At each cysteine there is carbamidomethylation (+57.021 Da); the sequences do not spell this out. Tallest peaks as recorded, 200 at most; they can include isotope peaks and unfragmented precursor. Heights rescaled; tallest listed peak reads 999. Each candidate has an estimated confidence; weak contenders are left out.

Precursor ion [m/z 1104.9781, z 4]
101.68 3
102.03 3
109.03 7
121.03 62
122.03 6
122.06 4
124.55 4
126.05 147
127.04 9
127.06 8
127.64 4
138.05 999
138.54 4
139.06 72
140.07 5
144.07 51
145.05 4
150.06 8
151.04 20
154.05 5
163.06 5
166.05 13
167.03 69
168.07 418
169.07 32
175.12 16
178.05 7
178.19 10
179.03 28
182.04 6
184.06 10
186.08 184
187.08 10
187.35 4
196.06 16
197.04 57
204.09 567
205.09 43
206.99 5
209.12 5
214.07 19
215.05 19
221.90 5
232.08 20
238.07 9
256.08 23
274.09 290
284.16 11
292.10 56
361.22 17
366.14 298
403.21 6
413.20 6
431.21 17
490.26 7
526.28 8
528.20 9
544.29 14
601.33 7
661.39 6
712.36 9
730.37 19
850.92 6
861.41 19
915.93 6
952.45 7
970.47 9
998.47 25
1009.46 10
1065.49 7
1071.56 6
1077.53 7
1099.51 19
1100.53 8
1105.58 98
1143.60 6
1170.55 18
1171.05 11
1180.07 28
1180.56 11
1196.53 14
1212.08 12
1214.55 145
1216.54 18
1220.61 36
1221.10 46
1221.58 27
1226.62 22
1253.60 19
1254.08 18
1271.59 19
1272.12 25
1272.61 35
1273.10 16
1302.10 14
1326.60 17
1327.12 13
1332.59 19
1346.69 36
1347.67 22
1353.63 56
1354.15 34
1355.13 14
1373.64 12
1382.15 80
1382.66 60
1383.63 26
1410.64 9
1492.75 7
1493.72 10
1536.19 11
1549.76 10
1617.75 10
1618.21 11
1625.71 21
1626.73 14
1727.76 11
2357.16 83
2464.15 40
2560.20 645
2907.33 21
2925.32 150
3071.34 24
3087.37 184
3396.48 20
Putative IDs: {"TSLELWMHTDPVSQKN(HexNAc4Hex5Fuc1NeuAc1)ESVR": "90%"}
Error: +0.0 ppm; Explained intensity: 73%; Cleavages seen: 9 of 19; Observed mass: 4415.883 Da; Residues the ladder does not order: T1-E4, P11-E17, S18-V19
What each peak is: 138.05: oxonium HexNAc fragment; 139.06: oxonium HexNAc fragment 13C; 144.07: oxonium HexNAc fragment; 168.07: oxonium HexNAc-2H2O; 169.07: oxonium HexNAc-2H2O 13C; 175.12: y1; 186.08: oxonium HexNAc-H2O; 187.08: oxonium HexNAc-H2O 13C; 204.09: oxonium HexNAc; 205.09: oxonium HexNAc 13C; 274.09: oxonium NeuAc-H2O; 284.16: b3-H2O; 292.10: oxonium NeuAc; 361.22: y3; 366.14: oxonium HexHexNAc; 403.21: a4; 413.20: internal TDPV; 431.21: b4; 544.29: b5; 730.37: b6; 861.41: b7; 970.47: a8; 998.47: b8; 1099.51: b9; 1196.53: b10-H2O; 1214.55: b10; 1353.63: Y1+Fuc++; 1382.15: Y2++; 2357.16: Y0; 2560.20: Y1; 2925.32: Y3; 3087.37: Y4

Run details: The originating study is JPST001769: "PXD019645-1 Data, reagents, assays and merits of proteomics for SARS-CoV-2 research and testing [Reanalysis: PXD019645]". Proteins were cut into peptides with trypsin. Measured on Orbitrap Fusion Lumos.